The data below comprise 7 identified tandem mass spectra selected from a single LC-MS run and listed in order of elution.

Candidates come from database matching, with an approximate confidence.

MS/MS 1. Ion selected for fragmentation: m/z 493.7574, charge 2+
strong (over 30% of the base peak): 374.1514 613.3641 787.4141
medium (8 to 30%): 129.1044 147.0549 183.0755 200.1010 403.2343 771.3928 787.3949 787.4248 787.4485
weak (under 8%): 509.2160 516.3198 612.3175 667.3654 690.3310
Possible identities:
1. AQC[+71.0371]PIVER (0.90)
Marked peaks: y3 at 403.2343, y4 at 516.3198, y5 at 613.3641, y6 at 787.4141, b2 at 200.1010, b3 at 374.1514, b2-NH3 at 183.0755

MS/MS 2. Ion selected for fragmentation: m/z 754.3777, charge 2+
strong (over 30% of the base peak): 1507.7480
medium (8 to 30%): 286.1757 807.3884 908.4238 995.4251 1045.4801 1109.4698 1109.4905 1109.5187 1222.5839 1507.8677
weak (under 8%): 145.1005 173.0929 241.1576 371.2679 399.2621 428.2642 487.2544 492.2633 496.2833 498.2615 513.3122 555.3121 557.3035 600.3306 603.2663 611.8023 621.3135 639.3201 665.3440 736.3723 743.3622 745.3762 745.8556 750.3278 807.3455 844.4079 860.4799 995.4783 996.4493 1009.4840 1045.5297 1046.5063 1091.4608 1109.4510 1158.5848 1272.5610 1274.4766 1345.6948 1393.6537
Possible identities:
1. TALINSTGEEVAM[+15.9949]R (0.99)
Marked peaks: y4 at 492.2633, y5 at 621.3135, y8 at 908.4238, y10 at 1109.4905, y11 at 1222.5839, y11++ at 611.8023, b2 at 173.0929, b3 at 286.1757, b4 at 399.2621, b5 at 513.3122, b6 at 600.3306, y4-CH4SO at 428.2642, y10-H2O at 1091.4608, y11-CH4SO at 1158.5848, y11-NH3++ at 603.2663, b5-NH3 at 496.2833, a2 at 145.1005, a4 at 371.2679, prec-H2O++ at 745.3762, prec-NH3++ at 745.8556, prec at 1507.7480

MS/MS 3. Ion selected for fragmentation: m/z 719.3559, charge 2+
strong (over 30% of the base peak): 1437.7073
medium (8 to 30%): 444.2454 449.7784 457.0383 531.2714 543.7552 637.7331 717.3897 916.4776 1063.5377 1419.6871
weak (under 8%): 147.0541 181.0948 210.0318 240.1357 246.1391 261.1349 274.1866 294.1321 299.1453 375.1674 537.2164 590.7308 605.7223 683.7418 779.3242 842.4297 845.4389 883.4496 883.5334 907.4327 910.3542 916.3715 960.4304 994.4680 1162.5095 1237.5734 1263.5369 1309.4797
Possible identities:
1. LSC[+71.0371]FAQSVSPAEK (0.90)
Marked peaks: y4 at 444.2454, y5 at 531.2714, y7 at 717.3897, y8 at 845.4389, y9 at 916.4776, y10 at 1063.5377, y11 at 1237.5734, b3 at 375.1674, b8 at 907.4327, b9 at 994.4680, prec at 1437.7073

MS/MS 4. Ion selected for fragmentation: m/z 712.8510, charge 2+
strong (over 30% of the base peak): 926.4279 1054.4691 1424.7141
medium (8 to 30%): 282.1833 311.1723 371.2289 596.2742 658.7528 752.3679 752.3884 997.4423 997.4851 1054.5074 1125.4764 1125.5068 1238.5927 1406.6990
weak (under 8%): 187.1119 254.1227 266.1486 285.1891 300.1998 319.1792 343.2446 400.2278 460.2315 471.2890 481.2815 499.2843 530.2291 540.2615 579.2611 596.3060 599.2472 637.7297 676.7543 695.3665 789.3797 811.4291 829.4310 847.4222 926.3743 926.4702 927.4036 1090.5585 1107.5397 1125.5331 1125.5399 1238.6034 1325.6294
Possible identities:
1. VSLAGAC[+71.0371]GVGGYGSR (0.90)
Marked peaks: y6 at 596.2742, y8 at 752.3679, y9 at 926.4279, y10 at 997.4423, y11 at 1054.4691, y12 at 1125.5068, y13 at 1238.5927, y14 at 1325.6294, b4 at 371.2289, b6 at 499.2843, b9 at 829.4310, y6-NH3 at 579.2611, b3-H2O at 282.1833, b6-H2O at 481.2815, b9-H2O at 811.4291, a6 at 471.2890

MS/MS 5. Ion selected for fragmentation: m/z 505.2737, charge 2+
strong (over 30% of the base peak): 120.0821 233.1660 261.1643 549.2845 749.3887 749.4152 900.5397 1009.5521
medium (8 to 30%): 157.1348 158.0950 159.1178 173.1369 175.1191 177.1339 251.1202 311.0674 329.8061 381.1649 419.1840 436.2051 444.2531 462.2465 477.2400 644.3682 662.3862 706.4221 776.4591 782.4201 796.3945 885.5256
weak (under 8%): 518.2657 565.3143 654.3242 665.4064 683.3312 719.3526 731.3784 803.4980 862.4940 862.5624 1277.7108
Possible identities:
1. FLSILC[+71.0371]SR (0.90)
Marked peaks: y1 at 175.1191, y3 at 436.2051, y4 at 549.2845, y6 at 749.3887, y7 at 862.4940, b2 at 261.1643, y1-NH3 at 158.0950, y5-H2O at 644.3682, y6-H2O at 731.3784, a2 at 233.1660, F immonium at 120.0821

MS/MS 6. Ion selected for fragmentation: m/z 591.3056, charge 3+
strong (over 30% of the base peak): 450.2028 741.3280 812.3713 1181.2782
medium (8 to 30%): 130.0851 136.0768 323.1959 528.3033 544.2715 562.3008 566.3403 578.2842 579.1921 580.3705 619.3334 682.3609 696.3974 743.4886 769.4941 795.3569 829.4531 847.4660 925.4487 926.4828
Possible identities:
1. LALTTAEFLAYQC[+71.0371]EK (0.90)
Marked peaks: y3 at 450.2028, y5 at 741.3280, y6 at 812.3713, y7 at 925.4487, b8 at 847.4660, y1-NH3 at 130.0851, b8-H2O at 829.4531, Y immonium at 136.0768

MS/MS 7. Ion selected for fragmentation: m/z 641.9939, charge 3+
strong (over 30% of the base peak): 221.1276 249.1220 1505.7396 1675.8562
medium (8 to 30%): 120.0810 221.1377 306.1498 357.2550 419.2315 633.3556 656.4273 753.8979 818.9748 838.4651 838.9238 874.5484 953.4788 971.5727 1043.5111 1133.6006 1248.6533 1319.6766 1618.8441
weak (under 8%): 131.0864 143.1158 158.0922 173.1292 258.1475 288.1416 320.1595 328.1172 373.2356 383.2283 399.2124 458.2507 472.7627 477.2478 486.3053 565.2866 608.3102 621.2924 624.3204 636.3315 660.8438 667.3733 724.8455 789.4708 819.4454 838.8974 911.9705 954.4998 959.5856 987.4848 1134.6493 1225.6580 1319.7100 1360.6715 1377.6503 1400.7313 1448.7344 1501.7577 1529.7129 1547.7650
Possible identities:
1. TFGLGEADC[+71.0371]GLRPLFEK (0.90)
Marked peaks: y5 at 633.3556, y6 at 789.4708, y8 at 959.5856, y9 at 1133.6006, y10 at 1248.6533, y11 at 1319.6766, y12 at 1448.7344, y13 at 1505.7396, y14 at 1618.8441, y15 at 1675.8562, y16++ at 911.9705, y16+++ at 608.3102, b2 at 249.1220, b3 at 306.1498, b4 at 419.2315, b14 at 1501.7577, y2-H2O at 258.1475, b3-H2O at 288.1416, b5-H2O at 458.2507, a2 at 221.1276, prec-NH3+++ at 636.3315, F immonium at 120.0810

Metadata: This sample is of Mus musculus origin. The study profiles the extracellular matrix proteome of mouse molar periodontal ligament and how it changes under mechanical loading. Orthodontic tooth movement was induced with a coil spring for 14 days, the contralateral molar served as control, and the mesial (compression) and distal (tension) sides of the ligament were laser-microdissected and analysed separately. The peptides come from proteins digested with trypsin. MS/MS acquired on TripleTOF 5600.